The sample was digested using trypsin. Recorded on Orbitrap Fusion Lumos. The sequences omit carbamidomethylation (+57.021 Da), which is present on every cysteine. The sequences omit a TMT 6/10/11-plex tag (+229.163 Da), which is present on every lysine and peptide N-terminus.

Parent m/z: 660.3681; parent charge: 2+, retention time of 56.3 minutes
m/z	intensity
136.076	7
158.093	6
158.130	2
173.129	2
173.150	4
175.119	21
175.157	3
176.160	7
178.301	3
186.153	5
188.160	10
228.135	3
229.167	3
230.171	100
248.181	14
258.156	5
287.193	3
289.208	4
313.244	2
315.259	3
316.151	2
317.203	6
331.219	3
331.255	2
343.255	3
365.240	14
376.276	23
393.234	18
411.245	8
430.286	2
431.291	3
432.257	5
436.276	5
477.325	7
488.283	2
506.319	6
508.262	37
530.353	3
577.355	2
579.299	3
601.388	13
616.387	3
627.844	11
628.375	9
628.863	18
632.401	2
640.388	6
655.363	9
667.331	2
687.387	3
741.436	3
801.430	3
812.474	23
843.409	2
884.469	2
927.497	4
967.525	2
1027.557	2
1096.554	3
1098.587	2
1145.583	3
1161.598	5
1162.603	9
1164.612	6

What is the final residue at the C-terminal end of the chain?
It is lysine (K).

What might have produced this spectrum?
- YN[+0.9840]ATYTK | 99%

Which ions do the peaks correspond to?
136.076 (immonium Y), 230.171 (tag ion), 365.240 (a1), 376.276 (y1), 393.234 (b1), 477.325 (y2), 508.262 (b2), 579.299 (b3), 640.388 (y3), 741.436 (y4), 812.474 (y5), 843.409 (b5), 927.497 (y6)

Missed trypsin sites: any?
None were missed.

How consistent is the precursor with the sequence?
By calculation the m/z is 660.3660, which means an error of +3.2 ppm.

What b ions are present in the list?
b1, b2, b3 and b5.

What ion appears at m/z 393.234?
The peak at m/z 393.234 is b1: the first residue (Y), charge 1+.